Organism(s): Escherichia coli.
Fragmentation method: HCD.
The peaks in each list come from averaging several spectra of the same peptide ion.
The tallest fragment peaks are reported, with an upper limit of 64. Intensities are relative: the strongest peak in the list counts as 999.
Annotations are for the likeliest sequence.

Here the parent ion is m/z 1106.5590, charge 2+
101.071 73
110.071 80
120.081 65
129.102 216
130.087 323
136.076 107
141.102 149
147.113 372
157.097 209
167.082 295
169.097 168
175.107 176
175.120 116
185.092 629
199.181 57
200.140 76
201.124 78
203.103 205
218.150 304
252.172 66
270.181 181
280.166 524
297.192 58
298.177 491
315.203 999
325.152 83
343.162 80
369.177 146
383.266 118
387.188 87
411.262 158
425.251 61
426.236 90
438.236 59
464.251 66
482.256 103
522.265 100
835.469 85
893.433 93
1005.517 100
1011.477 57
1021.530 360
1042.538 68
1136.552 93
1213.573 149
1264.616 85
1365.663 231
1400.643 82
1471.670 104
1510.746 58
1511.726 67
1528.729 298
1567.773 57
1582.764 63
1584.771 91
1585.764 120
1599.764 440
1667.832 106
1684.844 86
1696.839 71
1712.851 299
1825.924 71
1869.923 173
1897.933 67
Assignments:
147.11,y1
218.15,y2
315.20,y3
1136.55,y11
1264.62,y12
1365.66,y13
1528.73,y14
1599.76,y15
1825.92,y17
1005.52,y19^2+
203.10,b2
387.19,b4
1213.57,b11
1712.85,b16
1897.93,b18
129.10,y1-18
130.09,y1-17
200.14,y2-18
201.12,y2-17
297.19,y3-18
298.18,y3-17
425.25,y4-18
426.24,y4-17
185.09,b2-18
369.18,b4-18
175.11,a2
1684.84,a16
1869.92,a18
141.10,int. PA-28
157.10,int. VG
169.10,int. PA
270.18,int. LVG
411.26,int. PSII
101.07,imm. Q
136.08,imm. Y
Top hit: TTPSIIAYTQDGETLVGQPAK and a sodium ion in place of a proton (+21.982 Da), position not fixed by the fragments, 99%
Source protein: Chaperone protein DnaK (dnaK, P0A6Y8)
Taxon: Escherichia coli